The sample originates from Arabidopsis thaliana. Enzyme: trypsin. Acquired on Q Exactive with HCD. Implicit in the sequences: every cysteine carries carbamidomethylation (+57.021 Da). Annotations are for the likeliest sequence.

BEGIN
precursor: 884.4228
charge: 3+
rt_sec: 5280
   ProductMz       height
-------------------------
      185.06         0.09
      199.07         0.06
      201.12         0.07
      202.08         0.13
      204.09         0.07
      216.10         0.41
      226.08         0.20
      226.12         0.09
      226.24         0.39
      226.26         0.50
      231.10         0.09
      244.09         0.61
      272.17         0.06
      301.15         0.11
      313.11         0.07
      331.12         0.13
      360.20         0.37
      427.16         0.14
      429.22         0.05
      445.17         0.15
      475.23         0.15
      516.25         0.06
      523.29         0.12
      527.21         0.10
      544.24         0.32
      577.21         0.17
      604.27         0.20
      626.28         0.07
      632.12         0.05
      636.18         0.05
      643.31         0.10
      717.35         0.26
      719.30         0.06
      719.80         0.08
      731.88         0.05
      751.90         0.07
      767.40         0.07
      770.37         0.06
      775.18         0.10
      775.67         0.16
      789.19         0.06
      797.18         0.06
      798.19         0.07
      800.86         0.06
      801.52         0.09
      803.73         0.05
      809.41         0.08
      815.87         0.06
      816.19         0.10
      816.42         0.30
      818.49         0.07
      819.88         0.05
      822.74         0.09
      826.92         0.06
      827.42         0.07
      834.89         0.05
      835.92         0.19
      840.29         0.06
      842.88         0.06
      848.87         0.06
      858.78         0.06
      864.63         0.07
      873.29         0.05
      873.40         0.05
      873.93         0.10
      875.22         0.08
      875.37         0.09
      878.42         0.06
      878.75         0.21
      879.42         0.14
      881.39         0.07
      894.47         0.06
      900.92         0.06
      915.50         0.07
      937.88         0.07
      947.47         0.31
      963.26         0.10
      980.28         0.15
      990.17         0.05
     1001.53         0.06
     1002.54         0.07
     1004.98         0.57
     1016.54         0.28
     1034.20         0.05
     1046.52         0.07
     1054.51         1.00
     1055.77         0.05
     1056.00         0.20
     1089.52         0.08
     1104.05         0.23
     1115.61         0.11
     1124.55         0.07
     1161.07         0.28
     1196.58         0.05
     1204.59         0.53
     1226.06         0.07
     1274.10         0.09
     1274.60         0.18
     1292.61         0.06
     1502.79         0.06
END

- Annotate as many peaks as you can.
  m/z 360.20: y3
m/z 475.23: y4
m/z 604.27: y5
m/z 717.35: y6
m/z 816.42: y7
m/z 915.50: y8
m/z 1016.54: y9
m/z 1115.61: y10
m/z 1502.79: y14
m/z 751.90: y14²⁺
m/z 809.41: y15²⁺
m/z 873.93: y16²⁺
m/z 947.47: y17²⁺
m/z 1004.98: y18²⁺
m/z 1054.51: y19²⁺
m/z 1104.05: y20²⁺
m/z 1161.07: y21²⁺
m/z 1204.59: y22²⁺
m/z 244.09: b2
m/z 331.12: b3
m/z 445.17: b4
m/z 544.24: b5
m/z 643.31: b6
m/z 226.08: b2-H2O
m/z 313.11: b3-H2O
m/z 427.16: b4-H2O
m/z 527.21: b5-NH3
m/z 626.28: b6-NH3
m/z 216.10: a2
m/z 516.25: a5
m/z 878.42: p-H2O³⁺
m/z 878.75: p-NH3³⁺
m/z 201.12: internal-VT
m/z 202.08: internal-SN
m/z 301.15: internal-SNV

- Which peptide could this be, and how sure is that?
  NESNVVDFEDSGDKVTVVLEN(+0.98)GQR [firm, 99%]

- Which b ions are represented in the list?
  b2, b3, b4, b5 and b6.

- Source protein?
  Zeaxanthin epoxidase, chloroplastic (ZEP, Q9FGC7), residues 210 to 233 (other genes whose proteins hold it: 3).